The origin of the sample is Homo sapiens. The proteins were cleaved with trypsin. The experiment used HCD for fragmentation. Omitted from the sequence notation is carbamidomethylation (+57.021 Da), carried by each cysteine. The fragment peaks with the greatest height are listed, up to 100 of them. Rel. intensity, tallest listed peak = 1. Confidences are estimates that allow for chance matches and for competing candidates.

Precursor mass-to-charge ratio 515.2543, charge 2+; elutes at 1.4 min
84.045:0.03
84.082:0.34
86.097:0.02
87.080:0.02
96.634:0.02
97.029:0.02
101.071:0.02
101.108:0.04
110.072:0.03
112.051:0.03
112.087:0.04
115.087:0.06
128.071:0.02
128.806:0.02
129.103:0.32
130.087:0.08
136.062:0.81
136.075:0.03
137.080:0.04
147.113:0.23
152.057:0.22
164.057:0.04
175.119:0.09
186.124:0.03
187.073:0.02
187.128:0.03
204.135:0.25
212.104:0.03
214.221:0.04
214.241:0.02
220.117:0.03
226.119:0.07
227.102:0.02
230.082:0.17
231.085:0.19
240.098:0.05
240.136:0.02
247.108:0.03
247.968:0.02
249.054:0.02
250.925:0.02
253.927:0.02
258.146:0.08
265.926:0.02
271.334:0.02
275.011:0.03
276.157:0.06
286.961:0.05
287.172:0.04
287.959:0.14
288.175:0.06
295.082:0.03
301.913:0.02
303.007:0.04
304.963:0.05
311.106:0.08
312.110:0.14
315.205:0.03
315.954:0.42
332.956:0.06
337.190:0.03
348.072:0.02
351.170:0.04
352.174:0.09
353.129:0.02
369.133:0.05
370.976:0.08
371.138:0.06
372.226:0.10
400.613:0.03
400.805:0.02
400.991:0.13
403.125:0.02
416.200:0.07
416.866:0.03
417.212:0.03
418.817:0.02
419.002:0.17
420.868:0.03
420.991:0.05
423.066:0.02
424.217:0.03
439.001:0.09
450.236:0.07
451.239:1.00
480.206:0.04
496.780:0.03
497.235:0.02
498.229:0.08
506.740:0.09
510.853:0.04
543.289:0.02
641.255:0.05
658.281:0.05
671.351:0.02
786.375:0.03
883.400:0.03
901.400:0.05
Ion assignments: 147.11 (y1) | 372.23 (y3) | 543.29 (y5) | 671.35 (y6) | 786.38 (y7) | 901.40 (y8) | 658.28 (b6) | 883.40 (b8) | 129.10 (y1-18) | 130.09 (y1-17) | 258.15 (y2-17) | 226.12 (b2-18) | 227.10 (b2-17) | 641.26 (b6-17) | 101.11 (a1) | 506.74 (prec-17^2+) | 84.05 (Q-17 immonium) | 84.08 (K-17 immonium) | 101.07 (Q immonium)
Best match: KDDQGNPQK (prob. 90%)
Elemental formula: C41H68N14O17
Calculated mass: 1028.4887 Da
Precursor error: +5.2 ppm
Share of listed intensity explained: 21%
Protein match: Nucleolar protein 8 (NOL8, Q76FK4)